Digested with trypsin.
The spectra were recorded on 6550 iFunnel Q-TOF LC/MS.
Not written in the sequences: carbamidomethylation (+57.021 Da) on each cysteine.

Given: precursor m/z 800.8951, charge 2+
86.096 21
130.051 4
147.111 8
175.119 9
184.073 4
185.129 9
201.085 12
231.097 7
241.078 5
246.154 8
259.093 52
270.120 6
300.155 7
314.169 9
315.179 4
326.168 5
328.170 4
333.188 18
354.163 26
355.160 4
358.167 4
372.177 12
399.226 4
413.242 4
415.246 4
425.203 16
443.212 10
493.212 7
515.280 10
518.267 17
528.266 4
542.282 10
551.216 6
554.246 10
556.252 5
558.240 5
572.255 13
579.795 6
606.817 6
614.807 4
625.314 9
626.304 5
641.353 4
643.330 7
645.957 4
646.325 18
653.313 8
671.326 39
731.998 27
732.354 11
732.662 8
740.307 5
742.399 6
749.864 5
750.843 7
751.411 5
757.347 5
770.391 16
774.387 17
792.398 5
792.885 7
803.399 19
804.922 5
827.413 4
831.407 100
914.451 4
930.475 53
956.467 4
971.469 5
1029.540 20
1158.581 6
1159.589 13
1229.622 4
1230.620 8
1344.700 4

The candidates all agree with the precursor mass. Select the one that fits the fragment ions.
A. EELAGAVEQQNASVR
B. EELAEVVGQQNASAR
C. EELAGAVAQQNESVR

Answer: B
Matched b and y ion counts: 7 for A, 20 for B and 8 for C.

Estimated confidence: 99%
Peak assignments: L/I immonium 86.10, y1+ 175.12, int LA 185.13, int AE 201.09, a2+ 231.10, b2-H2O+ 241.08, y2+ 246.15, b2+ 259.09, int AEV 300.16, int ELA 314.17, y3-H2O+ 315.18, y3+ 333.19, b3-H2O+ 354.16, b3+ 372.18, int AEVV 399.23, int LAEV 413.24, b4-H2O+ 425.20, b4+ 443.21, y10++ 515.28, y5+ 518.27, b5-H2O+ 554.25, b5+ 572.26, y11++ 579.80, a6+ 643.33, y6+ 646.33, b6-H2O+ 653.31, b6+ 671.33, a7+ 742.40, b7+ 770.39, y7+ 774.39, b8+ 827.41, y8+ 831.41, y9+ 930.48, y10+ 1029.54, y11+ 1158.58, y12+ 1229.62